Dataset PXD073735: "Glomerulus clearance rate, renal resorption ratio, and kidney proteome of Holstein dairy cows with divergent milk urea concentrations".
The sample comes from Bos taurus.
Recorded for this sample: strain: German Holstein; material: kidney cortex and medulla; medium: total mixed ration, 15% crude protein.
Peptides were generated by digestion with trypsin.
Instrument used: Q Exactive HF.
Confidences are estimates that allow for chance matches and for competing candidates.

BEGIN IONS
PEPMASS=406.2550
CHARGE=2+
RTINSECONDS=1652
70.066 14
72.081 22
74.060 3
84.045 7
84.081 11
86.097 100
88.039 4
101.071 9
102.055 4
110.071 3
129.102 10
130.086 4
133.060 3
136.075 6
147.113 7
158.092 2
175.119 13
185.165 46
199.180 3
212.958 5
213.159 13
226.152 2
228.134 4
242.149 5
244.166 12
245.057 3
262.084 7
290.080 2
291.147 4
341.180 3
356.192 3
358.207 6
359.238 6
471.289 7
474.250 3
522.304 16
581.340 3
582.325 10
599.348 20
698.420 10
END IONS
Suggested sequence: IVQLNPK (99%)
Mods: none | Elemental formula: C37H66N10O10 | Monoisotopic mass: 810.4963 Da | Explained intensity: 78% | Cleavages seen: 6 of 6 | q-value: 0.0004 | Protein match: Leucine rich repeat containing 19 (LRRC19, A0ABI0P103) | Protein positions: 133-139 | Order not fixed by the main ion series: none
Assigned peaks:
ion	m/z
immonium P	70.066
immonium V	72.081
immonium Q-NH3	84.045
immonium K-NH3	84.081
immonium L/I	86.097
immonium Q	101.071
y1-H2O	129.102
y1-NH3	130.086
y1	147.113
a2	185.165
b2	213.159
y2-H2O	226.152
int. VQ	228.134
int. QL	242.149
y2	244.166
y3-NH3	341.180
int. QLN	356.192
y3	358.207
y4	471.289
y5-NH3	582.325
y5	599.348
y6	698.420